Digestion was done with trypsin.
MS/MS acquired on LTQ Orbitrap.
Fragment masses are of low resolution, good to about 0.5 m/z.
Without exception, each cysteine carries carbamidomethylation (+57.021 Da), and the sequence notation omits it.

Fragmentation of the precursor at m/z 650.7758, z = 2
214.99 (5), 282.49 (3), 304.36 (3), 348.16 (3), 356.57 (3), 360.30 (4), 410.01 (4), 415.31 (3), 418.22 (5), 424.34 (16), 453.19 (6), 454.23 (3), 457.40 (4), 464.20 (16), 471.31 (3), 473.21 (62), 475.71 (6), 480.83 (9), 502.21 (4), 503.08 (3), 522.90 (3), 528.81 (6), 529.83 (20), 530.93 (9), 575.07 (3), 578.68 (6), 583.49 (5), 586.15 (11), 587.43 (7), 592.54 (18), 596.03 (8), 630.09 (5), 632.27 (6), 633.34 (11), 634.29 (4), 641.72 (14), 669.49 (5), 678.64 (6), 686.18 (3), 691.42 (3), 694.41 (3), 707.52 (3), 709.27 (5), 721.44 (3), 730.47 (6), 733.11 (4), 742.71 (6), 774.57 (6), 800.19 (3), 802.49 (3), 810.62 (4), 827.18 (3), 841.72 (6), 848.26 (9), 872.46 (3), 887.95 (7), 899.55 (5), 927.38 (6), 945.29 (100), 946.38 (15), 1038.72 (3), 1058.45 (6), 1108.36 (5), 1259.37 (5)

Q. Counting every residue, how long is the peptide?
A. It contains 10 residues.

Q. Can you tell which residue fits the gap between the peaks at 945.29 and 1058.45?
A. The observed gap, 113.16, agrees with the residue mass of leucine or isoleucine (L/I), 113.08.

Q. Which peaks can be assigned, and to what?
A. 586.15 (y4); 848.26 (y6); 945.29 (y7); 473.21 (y7++); 1058.45 (y8); 529.83 (y8++); 453.19 (b4); 927.38 (y7-H2O); 424.34 (y7-H3PO4++); 464.20 (y7-H2O++); 480.83 (y8-H3PO4++); 1108.36 (b9-H2O); 641.72 (precursor-H2O++); 946.38 (y7 iso1)

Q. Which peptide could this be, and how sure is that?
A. ELLPDFEDS[Phospho]R, high

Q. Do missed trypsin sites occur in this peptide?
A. Missed cleavages: none.

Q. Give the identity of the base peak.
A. m/z 945.29 is due to y7, that is, the last 7 residues (PDFEDSR), charge 1+.

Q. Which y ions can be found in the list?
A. y4, y6, y7 and y8.

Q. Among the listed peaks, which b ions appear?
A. b4.